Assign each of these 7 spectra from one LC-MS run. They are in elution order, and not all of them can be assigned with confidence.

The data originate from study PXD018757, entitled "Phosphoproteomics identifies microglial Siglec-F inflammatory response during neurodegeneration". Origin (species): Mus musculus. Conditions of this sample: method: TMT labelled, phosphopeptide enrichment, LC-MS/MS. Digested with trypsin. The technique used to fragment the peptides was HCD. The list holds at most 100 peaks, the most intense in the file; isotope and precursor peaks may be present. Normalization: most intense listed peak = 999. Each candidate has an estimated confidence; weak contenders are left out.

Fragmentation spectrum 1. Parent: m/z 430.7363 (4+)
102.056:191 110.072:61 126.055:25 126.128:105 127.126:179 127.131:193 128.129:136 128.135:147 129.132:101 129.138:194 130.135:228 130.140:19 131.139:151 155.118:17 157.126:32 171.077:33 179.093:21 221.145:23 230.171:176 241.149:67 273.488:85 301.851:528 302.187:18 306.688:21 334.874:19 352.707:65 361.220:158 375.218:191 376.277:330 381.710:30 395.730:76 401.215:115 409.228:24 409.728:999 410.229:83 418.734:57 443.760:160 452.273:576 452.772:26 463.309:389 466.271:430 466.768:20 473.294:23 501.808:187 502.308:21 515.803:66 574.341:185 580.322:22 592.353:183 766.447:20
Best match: (+229.16)-ERPHS(+79.97)LVESK(+229.16) (almost certain, 99%)
Species: Mus musculus
Peak labels:
- 376.277: y1+
- 463.309: y2+
- 592.353: y3+
- 306.688: b3++
- 375.218: b4++
- 574.341: y3-H2O+
- 409.728: b5-H3PO4++
- 466.271: b6-H3PO4++
- 515.803: b7-H3PO4++
- 580.322: b8-H3PO4++
- 102.056: imm E
- 110.072: imm H
- 230.171: cleaved tag
- 126.128: tag reporter
- 127.126: tag reporter
- 127.131: tag reporter
- 128.129: tag reporter
- 128.135: tag reporter
- 129.132: tag reporter
- 129.138: tag reporter
- 130.135: tag reporter
- 130.140: tag reporter
- 131.139: tag reporter
- 410.229: b5-H3PO4++ 13C
- 466.768: b6-H3PO4++ 13C

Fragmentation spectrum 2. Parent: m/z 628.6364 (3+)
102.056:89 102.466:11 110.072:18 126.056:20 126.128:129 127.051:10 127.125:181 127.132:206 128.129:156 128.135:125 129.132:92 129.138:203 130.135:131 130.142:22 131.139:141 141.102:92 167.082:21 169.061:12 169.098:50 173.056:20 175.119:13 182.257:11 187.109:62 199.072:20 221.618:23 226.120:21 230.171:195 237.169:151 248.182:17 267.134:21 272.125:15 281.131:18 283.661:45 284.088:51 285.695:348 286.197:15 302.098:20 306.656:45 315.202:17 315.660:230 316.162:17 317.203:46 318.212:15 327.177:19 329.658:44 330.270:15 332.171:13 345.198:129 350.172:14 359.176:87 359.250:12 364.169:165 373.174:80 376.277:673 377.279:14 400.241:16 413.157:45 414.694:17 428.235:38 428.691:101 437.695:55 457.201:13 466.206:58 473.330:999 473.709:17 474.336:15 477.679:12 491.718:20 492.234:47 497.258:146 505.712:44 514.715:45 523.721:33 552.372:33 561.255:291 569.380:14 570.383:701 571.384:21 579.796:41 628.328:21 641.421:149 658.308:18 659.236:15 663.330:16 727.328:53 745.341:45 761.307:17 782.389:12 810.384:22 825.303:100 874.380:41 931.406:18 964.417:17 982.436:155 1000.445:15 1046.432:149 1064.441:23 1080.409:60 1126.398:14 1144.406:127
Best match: (+229.16)-DM(+15.99)S(+79.97)PSEGDVAPPK(+229.16) (almost certain, 99%)
Species: Mus musculus
Peak labels:
- 376.277: y1+
- 473.330: y2+
- 237.169: y2++
- 570.383: y3+
- 285.695: y3++
- 641.421: y4+
- 345.198: b1+
- 492.234: b2+
- 659.236: b3+
- 1144.406: b8+
- 359.250: y1-NH3+
- 552.372: y3-H2O+
- 428.235: b2-CH4SO+
- 561.255: b3-H3PO4+
- 658.308: b4-H3PO4+
- 745.341: b5-H3PO4+
- 825.303: b5-H2O+
- 874.380: b6-H3PO4+
- 931.406: b7-H3PO4+
- 1046.432: b8-H3PO4+
- 1080.409: b8-CH4SO+
- 1126.398: b8-H2O+
- 317.203: a1+
- 141.102: int(AP-CO)
- 169.098: int(AP)
- 173.056: int(GD)
- 272.125: int(GDV)
- 284.088: int(EGD-H2O)
- 302.098: int(EGD)
- 102.056: imm E
- 230.171: cleaved tag
- 126.128: tag reporter
- 127.125: tag reporter
- 127.132: tag reporter
- 128.129: tag reporter
- 128.135: tag reporter
- 129.132: tag reporter
- 129.138: tag reporter
- 130.135: tag reporter
- 130.142: tag reporter
- 131.139: tag reporter
- 286.197: y3++ 13C
- 377.279: y1+ 13C
- 474.336: y2+ 13C
- 571.384: y3+ 13C

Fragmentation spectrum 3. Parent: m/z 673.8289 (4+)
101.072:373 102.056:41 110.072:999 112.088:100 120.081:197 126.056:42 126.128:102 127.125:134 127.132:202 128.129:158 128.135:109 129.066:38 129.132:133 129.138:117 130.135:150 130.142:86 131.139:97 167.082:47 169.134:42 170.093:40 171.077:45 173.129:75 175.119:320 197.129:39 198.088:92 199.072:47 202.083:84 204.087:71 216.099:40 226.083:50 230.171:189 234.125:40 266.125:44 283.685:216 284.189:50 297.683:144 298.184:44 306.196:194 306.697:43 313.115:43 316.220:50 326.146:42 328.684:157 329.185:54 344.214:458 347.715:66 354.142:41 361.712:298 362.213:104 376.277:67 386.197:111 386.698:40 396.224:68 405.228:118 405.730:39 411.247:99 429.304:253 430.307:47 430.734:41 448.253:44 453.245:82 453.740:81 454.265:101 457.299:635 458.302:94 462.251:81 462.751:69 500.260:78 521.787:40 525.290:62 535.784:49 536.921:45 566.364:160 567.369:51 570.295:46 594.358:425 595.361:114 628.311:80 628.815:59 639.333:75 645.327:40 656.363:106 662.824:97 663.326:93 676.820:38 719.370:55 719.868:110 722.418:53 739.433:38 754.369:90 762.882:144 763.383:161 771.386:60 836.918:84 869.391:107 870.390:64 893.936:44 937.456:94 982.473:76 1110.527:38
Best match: (+229.16)-NLHQSNFSLS(+79.97)GAQIDDNNPRR (highly likely, 85%); else (+229.16)-NLHQSNFS(+79.97)LSGAQIDDNNPRR (less likely, 10%)
Species: Mus musculus
Peak labels for the first candidate:
- 175.119: y1+
- 656.363: y5+
- 328.684: y5++
- 771.386: y6+
- 386.197: y6++
- 628.311: y11++
- 344.214: b1+
- 457.299: b2+
- 594.358: b3+
- 297.683: b3++
- 722.418: b4+
- 361.712: b4++
- 405.228: b5++
- 462.251: b6++
- 535.784: b7++
- 411.247: y3-NH3+
- 525.290: y4-NH3+
- 639.333: y5-NH3+
- 869.391: y7-NH3+
- 982.473: y8-NH3+
- 1110.527: y9-NH3+
- 662.824: y12-H3PO4++
- 719.370: y13-H3PO4++
- 762.882: y14-H3PO4++
- 396.224: b5-H2O++
- 453.245: b6-H2O++
- 453.740: b6-NH3++
- 570.295: b8-H2O++
- 316.220: a1+
- 429.304: a2+
- 566.364: a3+
- 129.066: int(GA)
- 198.088: int(QS-H2O)
- 202.083: int(SN)
- 216.099: int(QS)
- 266.125: int(HQ)
- 326.146: int(NNP)
- 101.072: imm Q
- 110.072: imm H
- 112.088: imm R-NH3
- 120.081: imm F
- 230.171: cleaved tag
- 126.128: tag reporter
- 127.125: tag reporter
- 127.132: tag reporter
- 128.129: tag reporter
- 128.135: tag reporter
- 129.132: tag reporter
- 129.138: tag reporter
- 130.135: tag reporter
- 130.142: tag reporter
- 131.139: tag reporter
- 298.184: b3++ 13C
- 329.185: y5++ 13C
- 362.213: b4++ 13C
- 386.698: y6++ 13C
- 405.730: b5++ 13C
- 430.307: a2+ 13C
- 458.302: b2+ 13C
- 462.751: b6++ 13C
- 567.369: a3+ 13C
- 595.361: b3+ 13C
- 628.815: y11++ 13C
- 663.326: y12-H3PO4++ 13C
- 763.383: y14-H3PO4++ 13C
- 870.390: y7-NH3+ 13C

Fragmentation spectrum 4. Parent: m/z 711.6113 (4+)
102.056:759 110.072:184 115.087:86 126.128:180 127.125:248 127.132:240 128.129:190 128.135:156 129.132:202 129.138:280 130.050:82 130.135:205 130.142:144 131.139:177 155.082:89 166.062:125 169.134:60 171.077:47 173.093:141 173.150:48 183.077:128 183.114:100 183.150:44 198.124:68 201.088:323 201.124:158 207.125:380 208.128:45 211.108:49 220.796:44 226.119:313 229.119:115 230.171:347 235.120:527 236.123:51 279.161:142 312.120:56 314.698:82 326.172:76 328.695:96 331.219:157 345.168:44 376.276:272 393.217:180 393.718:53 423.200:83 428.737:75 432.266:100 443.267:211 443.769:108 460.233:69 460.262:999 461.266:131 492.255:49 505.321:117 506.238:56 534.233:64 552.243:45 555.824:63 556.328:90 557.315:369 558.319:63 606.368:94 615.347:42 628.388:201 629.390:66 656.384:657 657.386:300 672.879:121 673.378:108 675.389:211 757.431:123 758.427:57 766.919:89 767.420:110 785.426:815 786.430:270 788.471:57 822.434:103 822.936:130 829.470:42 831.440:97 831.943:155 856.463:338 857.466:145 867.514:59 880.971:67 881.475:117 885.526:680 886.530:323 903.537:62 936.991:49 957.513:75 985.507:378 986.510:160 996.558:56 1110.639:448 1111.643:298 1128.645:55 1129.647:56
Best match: (+229.16)-TEPVEAEVESTPHPQPLS(+79.97)TEK(+229.16) (almost certain, 98%)
Species: Mus musculus
Peak labels:
- 376.276: y1+
- 505.321: y2+
- 606.368: y3+
- 492.255: y6++
- 331.219: b1+
- 460.262: b2+
- 557.315: b3+
- 656.384: b4+
- 785.426: b5+
- 856.463: b6+
- 985.507: b7+
- 675.389: y4-H3PO4+
- 788.471: y5-H3PO4+
- 885.526: y6-H3PO4+
- 443.267: y6-H3PO4++
- 1110.639: y8-H3PO4+
- 555.824: y8-H3PO4++
- 672.879: y10-H3PO4++
- 766.919: y12-H3PO4++
- 831.440: y13-H3PO4++
- 880.971: y14-H3PO4++
- 767.420: b5-H2O+
- 432.266: a2+
- 628.388: a4+
- 757.431: a5+
- 957.513: a7+
- 173.093: int(EA-CO)
- 183.077: int(EA-H2O)
- 198.124: int(PQ-CO)
- 201.088: int(EA)
- 201.124: int(VE-CO)
- 207.125: int(PH-CO)
- 211.108: int(VE-H2O)
- 226.119: int(PQ)
- 229.119: int(VE)
- 235.120: int(PH)
- 326.172: int(EPV)
- 423.200: int(STPH)
- 460.233: int(PHPQ)
- 102.056: imm E
- 110.072: imm H
- 230.171: cleaved tag
- 126.128: tag reporter
- 127.125: tag reporter
- 127.132: tag reporter
- 128.129: tag reporter
- 128.135: tag reporter
- 129.132: tag reporter
- 129.138: tag reporter
- 130.135: tag reporter
- 130.142: tag reporter
- 131.139: tag reporter
- 208.128: int(PH-CO) 13C
- 236.123: int(PH) 13C
- 443.769: y6-H3PO4++ 13C
- 461.266: b2+ 13C
- 558.319: b3+ 13C
- 629.390: a4+ 13C
- 657.386: b4+ 13C
- 673.378: y10-H3PO4++ 13C
- 786.430: b5+ 13C
- 831.943: y13-H3PO4++ 13C
- 857.466: b6+ 13C
- 881.475: y14-H3PO4++ 13C
- 886.530: y6-H3PO4+ 13C
- 986.510: b7+ 13C
- 1111.643: y8-H3PO4+ 13C

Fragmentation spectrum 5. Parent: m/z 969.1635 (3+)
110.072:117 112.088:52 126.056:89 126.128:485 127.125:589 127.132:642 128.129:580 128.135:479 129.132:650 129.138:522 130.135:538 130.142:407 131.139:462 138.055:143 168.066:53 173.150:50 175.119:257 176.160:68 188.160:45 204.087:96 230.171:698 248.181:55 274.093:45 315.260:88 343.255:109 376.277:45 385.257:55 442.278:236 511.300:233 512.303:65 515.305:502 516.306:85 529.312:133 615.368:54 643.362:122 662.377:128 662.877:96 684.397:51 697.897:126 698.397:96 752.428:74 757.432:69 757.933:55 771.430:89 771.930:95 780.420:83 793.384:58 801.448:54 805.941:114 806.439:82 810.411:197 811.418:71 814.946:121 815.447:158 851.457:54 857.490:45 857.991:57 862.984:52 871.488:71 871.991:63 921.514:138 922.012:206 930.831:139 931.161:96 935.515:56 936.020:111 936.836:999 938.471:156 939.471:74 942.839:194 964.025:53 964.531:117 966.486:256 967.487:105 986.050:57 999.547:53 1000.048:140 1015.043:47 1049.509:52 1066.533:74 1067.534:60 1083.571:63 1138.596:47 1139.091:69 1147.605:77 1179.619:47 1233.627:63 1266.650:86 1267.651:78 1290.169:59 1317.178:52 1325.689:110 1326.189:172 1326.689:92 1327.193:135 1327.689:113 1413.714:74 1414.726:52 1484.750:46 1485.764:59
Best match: (+229.16)-LGDQHADK(+229.16)AFSIQGAPS(+79.97)DSGPLR (about even, 60%); else (+229.16)-LGDQHADK(+229.16)AFSIQGAPSDS(+79.97)GPLR (about even, 40%)
Peak labels for the first candidate:
- 175.119: y1+
- 385.257: y3+
- 442.278: y4+
- 529.312: y5+
- 343.255: b1+
- 515.305: b3+
- 643.362: b4+
- 780.420: b5+
- 851.457: b6+
- 966.486: b7+
- 662.377: b8++
- 697.897: b9++
- 771.430: b10++
- 814.946: b11++
- 871.488: b12++
- 935.515: b13++
- 964.025: b14++
- 999.547: b15++
- 511.300: y5-H2O+
- 810.411: y8-H3PO4+
- 938.471: y10-H3PO4+
- 1066.533: y11-H3PO4+
- 1179.619: y12-H3PO4+
- 1266.650: y13-H3PO4+
- 1413.714: y14-H3PO4+
- 1484.750: y15-H3PO4+
- 921.514: y16-H3PO4++
- 805.941: b11-H2O++
- 315.260: a1+
- 615.368: a4+
- 752.428: a5+
- 110.072: imm H
- 112.088: imm R-NH3
- 230.171: cleaved tag
- 126.128: tag reporter
- 127.125: tag reporter
- 127.132: tag reporter
- 128.129: tag reporter
- 128.135: tag reporter
- 129.132: tag reporter
- 129.138: tag reporter
- 130.135: tag reporter
- 130.142: tag reporter
- 131.139: tag reporter
- 512.303: y5-H2O+ 13C
- 516.306: b3+ 13C
- 662.877: b8++ 13C
- 698.397: b9++ 13C
- 771.930: b10++ 13C
- 806.439: b11-H2O++ 13C
- 811.418: y8-H3PO4+ 13C
- 815.447: b11++ 13C
- 871.991: b12++ 13C
- 922.012: y16-H3PO4++ 13C
- 936.020: b13++ 13C
- 939.471: y10-H3PO4+ 13C
- 964.531: b14++ 13C
- 967.487: b7+ 13C
- 1067.534: y11-H3PO4+ 13C
- 1267.651: y13-H3PO4+ 13C
- 1414.726: y14-H3PO4+ 13C
- 1485.764: y15-H3PO4+ 13C

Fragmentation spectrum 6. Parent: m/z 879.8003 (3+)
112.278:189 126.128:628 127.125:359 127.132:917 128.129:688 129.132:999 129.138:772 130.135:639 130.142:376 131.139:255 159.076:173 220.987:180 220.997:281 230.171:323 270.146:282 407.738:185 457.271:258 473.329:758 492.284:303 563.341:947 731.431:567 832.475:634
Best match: (+229.16)-SVFPATVSAVLPAPSPC(+57.02)SS(+79.97)PK(+229.16) (less likely, 35%); else (+229.16)-SVFPATVS(+79.97)AVLPAPSPC(+57.02)SSPK(+229.16) (less likely, 10%); else (+229.16)-SVFPATVSAVLPAPS(+79.97)PC(+57.02)SSPK(+229.16) (less likely, 5%); else (+229.16)-SVFPATVSAVLPAPSPC(+57.02)S(+79.97)SPK(+229.16) (less likely, 5%)
Peak labels for the first candidate:
- 473.329: y2+
- 563.341: b3+
- 731.431: b5+
- 832.475: b6+
- 159.076: int(SA)
- 270.146: int(PAT)
- 230.171: cleaved tag
- 126.128: tag reporter
- 127.125: tag reporter
- 127.132: tag reporter
- 128.129: tag reporter
- 129.132: tag reporter
- 129.138: tag reporter
- 130.135: tag reporter
- 130.142: tag reporter
- 131.139: tag reporter

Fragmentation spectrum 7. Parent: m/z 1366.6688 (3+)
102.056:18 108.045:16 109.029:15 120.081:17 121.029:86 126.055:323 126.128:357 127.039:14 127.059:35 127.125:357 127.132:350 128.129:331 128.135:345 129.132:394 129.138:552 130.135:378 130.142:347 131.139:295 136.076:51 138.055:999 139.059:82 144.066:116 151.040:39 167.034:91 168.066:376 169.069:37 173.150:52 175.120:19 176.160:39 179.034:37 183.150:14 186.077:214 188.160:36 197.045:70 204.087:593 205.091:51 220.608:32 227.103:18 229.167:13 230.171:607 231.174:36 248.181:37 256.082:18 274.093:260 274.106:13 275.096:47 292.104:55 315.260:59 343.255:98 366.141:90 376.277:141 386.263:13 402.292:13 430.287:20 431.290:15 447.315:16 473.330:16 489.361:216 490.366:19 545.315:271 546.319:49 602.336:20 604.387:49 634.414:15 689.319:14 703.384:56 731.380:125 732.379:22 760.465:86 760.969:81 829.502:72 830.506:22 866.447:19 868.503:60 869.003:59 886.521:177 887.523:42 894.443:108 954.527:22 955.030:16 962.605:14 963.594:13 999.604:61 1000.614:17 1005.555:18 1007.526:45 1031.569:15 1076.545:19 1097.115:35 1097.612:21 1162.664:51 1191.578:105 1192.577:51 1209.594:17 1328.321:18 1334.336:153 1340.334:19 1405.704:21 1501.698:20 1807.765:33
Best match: (+229.16)-LSDGEYIS(+79.97)DGEEGEDAITGDTDK(+229.16)YLGPQDLK(+229.16) (highly likely, 90%); else (+229.16)-LSDGEYISDGEEGEDAIT(+79.97)GDTDK(+229.16)YLGPQDLK(+229.16) (less likely, 5%)
Species: Mus musculus
Peak labels for the first candidate:
- 376.277: y1+
- 489.361: y2+
- 604.387: y3+
- 829.502: y5+
- 886.521: y6+
- 999.604: y7+
- 1162.664: y8+
- 760.465: y9++
- 868.503: y11++
- 954.527: y13++
- 1097.115: y16++
- 343.255: b1+
- 430.287: b2+
- 545.315: b3+
- 602.336: b4+
- 731.380: b5+
- 894.443: b6+
- 1007.526: b7+
- 1076.545: b8-H3PO4+
- 1191.578: b9-H3PO4+
- 1807.765: b15-H3PO4+
- 315.260: a1+
- 402.292: a2+
- 703.384: a5+
- 866.447: a6+
- 274.106: int(TGD)
- 634.414: int(K(+229.16)YL)
- 102.056: imm E
- 136.076: imm Y
- 230.171: cleaved tag
- 126.128: tag reporter
- 127.125: tag reporter
- 127.132: tag reporter
- 128.129: tag reporter
- 128.135: tag reporter
- 129.132: tag reporter
- 129.138: tag reporter
- 130.135: tag reporter
- 130.142: tag reporter
- 131.139: tag reporter
- 231.174: cleaved tag 13C
- 490.366: y2+ 13C
- 546.319: b3+ 13C
- 732.379: b5+ 13C
- 760.969: y9++ 13C
- 830.506: y5+ 13C
- 869.003: y11++ 13C
- 887.523: y6+ 13C
- 955.030: y13++ 13C
- 1000.614: y7+ 13C
- 1097.612: y16++ 13C
- 1192.577: b9-H3PO4+ 13C